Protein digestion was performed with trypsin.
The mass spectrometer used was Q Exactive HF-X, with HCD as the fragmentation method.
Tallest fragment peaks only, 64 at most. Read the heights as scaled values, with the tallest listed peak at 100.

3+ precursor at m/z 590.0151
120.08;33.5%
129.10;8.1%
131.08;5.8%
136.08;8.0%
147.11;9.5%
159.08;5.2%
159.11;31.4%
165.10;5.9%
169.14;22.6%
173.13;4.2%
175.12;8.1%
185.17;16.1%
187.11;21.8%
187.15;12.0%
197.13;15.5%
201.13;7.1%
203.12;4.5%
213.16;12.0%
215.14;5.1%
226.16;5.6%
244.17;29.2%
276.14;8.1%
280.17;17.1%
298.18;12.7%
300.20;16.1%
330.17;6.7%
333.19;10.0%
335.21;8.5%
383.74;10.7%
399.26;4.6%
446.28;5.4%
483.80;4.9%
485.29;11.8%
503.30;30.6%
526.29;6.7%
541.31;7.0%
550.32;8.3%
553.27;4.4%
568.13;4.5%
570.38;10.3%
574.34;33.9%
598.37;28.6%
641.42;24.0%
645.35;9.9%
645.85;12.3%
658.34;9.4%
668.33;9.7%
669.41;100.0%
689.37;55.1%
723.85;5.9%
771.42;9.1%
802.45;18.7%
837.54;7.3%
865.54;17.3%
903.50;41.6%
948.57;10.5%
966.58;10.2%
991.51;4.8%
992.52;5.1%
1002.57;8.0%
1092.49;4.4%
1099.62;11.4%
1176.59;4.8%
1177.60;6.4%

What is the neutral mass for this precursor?
Applying (m/z − 1.00728) × 3 yields 1767.023 Da.

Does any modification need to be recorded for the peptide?
None.

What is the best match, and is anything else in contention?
{"RASLGLAPVTLDAGLSAR": "99%"}

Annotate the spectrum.
175.12 = y1 +R | 333.19 = y3 +SA | 446.28 = y4 +L | 503.30 = y5 +G | 574.34 = y6 +A | 689.37 = y7 +D | 802.45 = y8 +L | 903.50 = y9 +T | 1002.57 = y10 +V | 1099.62 = y11 +P | 550.32 = y11++ | 485.29 = b5 | 598.37 = b6 +L | 669.41 = b7 +A | 335.21 = b7++ | 383.74 = b8++ +P | 865.54 = b9 +V | 966.58 = b10 +T | 483.80 = b10++ | 541.31 = y11-H2O++ | 948.57 = b10-H2O | 570.38 = a6 | 641.42 = a7 | 837.54 = a9 | 131.08 = internal AS-CO | 159.08 = internal AS | 169.14 = internal PV-CO | 173.13 = internal SL-CO | 187.15 = internal TL-CO | 197.13 = internal PV | 201.13 = internal SL | 215.14 = internal TL | 280.17 = internal PVT-H2O | 298.18 = internal PVT | 330.17 = internal TLD | 526.29 = internal PVTLD

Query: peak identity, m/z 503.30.
Peak m/z 503.30 -> y5: the last 5 residues (GLSAR), charge 1+.

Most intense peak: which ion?
For m/z 669.41, the assignment is b7: the first 7 residues (RASLGLA), charge 1+.

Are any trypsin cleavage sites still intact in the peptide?
1 found, after R1.